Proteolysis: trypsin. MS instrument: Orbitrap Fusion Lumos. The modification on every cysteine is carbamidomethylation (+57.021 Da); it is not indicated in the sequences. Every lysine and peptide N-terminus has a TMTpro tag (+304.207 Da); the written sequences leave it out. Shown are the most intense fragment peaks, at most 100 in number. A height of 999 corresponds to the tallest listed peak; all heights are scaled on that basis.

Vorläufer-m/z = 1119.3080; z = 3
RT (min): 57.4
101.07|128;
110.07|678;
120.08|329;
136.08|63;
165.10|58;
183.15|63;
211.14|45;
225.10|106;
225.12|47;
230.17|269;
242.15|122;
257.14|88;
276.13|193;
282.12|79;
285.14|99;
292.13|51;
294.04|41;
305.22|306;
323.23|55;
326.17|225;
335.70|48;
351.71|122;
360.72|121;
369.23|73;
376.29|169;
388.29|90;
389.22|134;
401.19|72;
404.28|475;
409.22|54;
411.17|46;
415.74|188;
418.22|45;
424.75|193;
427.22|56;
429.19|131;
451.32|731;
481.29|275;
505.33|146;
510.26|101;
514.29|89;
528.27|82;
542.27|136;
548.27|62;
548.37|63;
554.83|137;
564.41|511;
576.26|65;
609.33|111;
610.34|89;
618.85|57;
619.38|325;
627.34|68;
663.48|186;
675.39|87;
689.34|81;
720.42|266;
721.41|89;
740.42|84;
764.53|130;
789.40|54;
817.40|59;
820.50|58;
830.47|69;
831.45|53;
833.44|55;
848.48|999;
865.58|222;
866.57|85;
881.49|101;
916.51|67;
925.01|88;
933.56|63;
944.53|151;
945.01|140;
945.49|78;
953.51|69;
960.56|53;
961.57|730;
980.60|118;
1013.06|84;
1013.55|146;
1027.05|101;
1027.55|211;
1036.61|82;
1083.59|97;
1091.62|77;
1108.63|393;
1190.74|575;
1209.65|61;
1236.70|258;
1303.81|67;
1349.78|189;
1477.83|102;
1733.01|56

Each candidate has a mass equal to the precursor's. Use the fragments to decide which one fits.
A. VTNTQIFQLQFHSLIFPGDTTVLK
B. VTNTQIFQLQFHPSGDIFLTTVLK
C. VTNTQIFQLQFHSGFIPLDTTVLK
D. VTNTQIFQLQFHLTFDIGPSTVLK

The answer is C, VTNTQIFQLQFHSGFIPLDTTVLK. How many b and y ions does each candidate match? 18 for A, 16 for B, 23 for C and 15 for D.

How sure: 0.99
Peak annotations: 101.07: Q immonium | 110.07: H immonium | 120.08: F immonium | 183.15: internal IP-28 | 211.14: internal IP | 225.10: internal HS | 242.15: internal QI | 257.14: internal FH-28 | 276.13: internal FQ | 285.14: internal FH | 292.13: internal SGF | 305.22: cleaved tag | 326.17: internal PLD | 376.29: a1 | 389.22: internal QIF | 404.28: b1 | 427.22: internal PLDT | 429.19: internal FHSG | 451.32: y1 | 505.33: b2 | 528.27: internal PLDTT | 564.41: y2 | 619.38: b3 | 663.48: y3 | 720.42: b4 | 764.53: y4 | 830.47: b5-18 | 831.45: b5-17 | 848.48: b5 | 865.58: y5 | 881.49: b12^2+ | 916.51: b13-17^2+ | 925.01: b13^2+ | 944.53: b6-17 | 945.01: b14-17^2+ | 953.51: b14^2+ | 961.57: b6 | 980.60: y6 | 1027.05: b15^2+ | 1027.55: b15^2+ isotope | 1083.59: b16^2+ | 1091.62: b7-17 | 1108.63: b7 | 1190.74: y8 | 1236.70: b8 | 1303.81: y9 | 1349.78: b9 | 1477.83: b10